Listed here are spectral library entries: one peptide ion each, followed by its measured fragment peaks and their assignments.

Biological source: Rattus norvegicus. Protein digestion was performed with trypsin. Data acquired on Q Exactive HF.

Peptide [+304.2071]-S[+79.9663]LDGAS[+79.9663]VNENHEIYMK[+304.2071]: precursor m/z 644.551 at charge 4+
<pre>
110.071, 327 <immonium H>
124.076, 56
136.075, 556 <immonium Y>
141.102, 151
198.087, 51
219.112, 48
230.165, 336
248.193, 55
305.214, 107 <intact tag>
348.256, 108
374.235, 140
381.151, 77 <int ENH>
388.287, 63
451.319, 1000 <y1>
459.324, 51
487.319, 315 <b2-H3PO4>
495.194, 61 <int NENH>
582.359, 743 <y2>
602.346, 463 <b3-H3PO4>
607.209, 51
613.361, 89
620.359, 48
624.236, 179
659.367, 362 <b4-H3PO4>
684.398, 96
700.323, 102 <b3>
730.404, 82 <b5-H3PO4>
737.320, 108
745.422, 675 <y3>
752.361, 69
757.343, 116 <b4>
781.415, 101
792.326, 103
799.427, 199
852.487, 358
858.505, 281 <y4>
870.499, 291
897.403, 123 <b6-H3PO4>
898.495, 54
950.464, 62
968.474, 69
987.548, 168 <y5>
1124.608, 87 <y6>
1141.580, 49
1255.620, 54
1364.685, 56
1374.667, 82
1392.677, 80
1464.713, 102 <y9-NH3>
1481.735, 234 <y9>
1490.651, 63 <b11-H3PO4>
1493.725, 75
1503.708, 54
1504.705, 81
1521.722, 383
1580.803, 55 <y10>
1601.685, 84
1616.792, 53
1619.699, 229 <b12-H3PO4>
1634.807, 118
1645.972, 49
1649.822, 105 <y11-H3PO4>
1732.780, 93 <b13-H3PO4>
1777.882, 67 <y13-H3PO4>
</pre>
Probability: 0.99

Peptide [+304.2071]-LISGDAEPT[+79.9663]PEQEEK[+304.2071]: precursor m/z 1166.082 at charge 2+
<pre>
121.028, 63
136.076, 41
138.055, 594
144.065, 41
168.065, 185
175.119, 39
186.076, 115
204.086, 323
230.170, 166
233.180, 62
274.092, 192
305.214, 209 <intact tag>
323.224, 37
366.139, 91
388.287, 79
390.302, 134 <a1>
418.298, 493 <b1>
451.319, 336 <y1>
503.386, 35 <a2>
531.382, 345 <b2>
562.352, 31 <y2-H2O>
580.362, 188 <y2>
587.799, 33
618.414, 150 <b3>
622.329, 44 <y8-H3PO4²⁺>
675.437, 37 <b4>
709.403, 155 <y3>
790.461, 511 <b5>
793.334, 51
837.462, 187 <y4>
861.498, 329 <b6>
962.545, 164 <a7>
966.507, 39 <y5>
972.528, 67 <b7-H2O>
989.539, 40
990.541, 1000 <b7>
1045.547, 87 <y6-H2O>
1063.557, 871 <y6>
1083.514, 41
1087.598, 33 <b8>
1106.547, 32
1133.238, 51
1146.594, 119 <y7-H3PO4>
1152.618, 41
1157.573, 44 <parent-NH3²⁺>
1170.630, 472 <b9-H3PO4>
1174.589, 496
1188.642, 51
1225.636, 40
1243.648, 476 <y8-H3PO4>
1261.658, 124
1341.623, 127 <y8>
1372.688, 36 <y9-H3PO4>
1425.719, 37
1443.727, 106 <y10-H3PO4>
1615.788, 31 <y12-H3PO4>
1702.807, 50 <y13-H3PO4>
1782.866, 35 <b14-H3PO4>
1815.893, 33 <y14-H3PO4>
2078.054, 53
2214.166, 169
2232.178, 825
2250.188, 295
2311.146, 84
</pre>
Probability: 0.99